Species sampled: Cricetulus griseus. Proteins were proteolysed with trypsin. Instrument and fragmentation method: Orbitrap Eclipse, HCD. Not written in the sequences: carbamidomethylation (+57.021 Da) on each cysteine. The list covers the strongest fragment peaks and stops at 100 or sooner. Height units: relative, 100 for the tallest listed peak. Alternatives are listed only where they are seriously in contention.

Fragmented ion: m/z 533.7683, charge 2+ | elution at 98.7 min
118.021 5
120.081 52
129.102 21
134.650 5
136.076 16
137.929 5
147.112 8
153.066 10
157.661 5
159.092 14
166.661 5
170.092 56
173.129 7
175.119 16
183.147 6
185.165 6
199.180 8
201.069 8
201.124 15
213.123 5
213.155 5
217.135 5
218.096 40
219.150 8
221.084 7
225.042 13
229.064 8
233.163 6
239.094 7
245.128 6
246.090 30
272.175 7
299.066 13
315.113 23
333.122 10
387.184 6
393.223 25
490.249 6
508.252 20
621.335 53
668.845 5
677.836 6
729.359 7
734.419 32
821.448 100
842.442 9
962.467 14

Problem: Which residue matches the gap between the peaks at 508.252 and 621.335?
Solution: Gap 113.083: leucine or isoleucine (L/I), residue mass 113.084.

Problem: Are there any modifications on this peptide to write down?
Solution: The answer is no.

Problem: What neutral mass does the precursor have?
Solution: Neutral mass = 2 × (m/z − 1.00728) = 1065.522 Da.

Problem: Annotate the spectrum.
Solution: y1 = 175.12, y3 = 393.22, y4 = 508.25, y5 = 621.34, y6 = 734.42, y7 = 821.45, b2 = 246.09, b3 = 333.12, b2-NH3 = 229.06, b3-H2O = 315.11, a2 = 218.10, internal-SI-CO = 173.13, internal-SI = 201.12, imm. F = 120.08

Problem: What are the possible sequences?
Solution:
1. NMSILDAFR (99%)

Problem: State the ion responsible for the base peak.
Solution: The ion observed at m/z 821.448 is y7. It represents the last 7 residues (SILDAFR), charge 1+.

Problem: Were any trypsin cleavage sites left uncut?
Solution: Missed sites: 0.

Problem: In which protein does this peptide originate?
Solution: Double-strand break repair protein (Mre11, G3HSN6), residues 616 to 624.

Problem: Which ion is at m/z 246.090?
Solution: At m/z 246.090 the ion is b2, which denotes the first 2 residues (NM), charge 1+.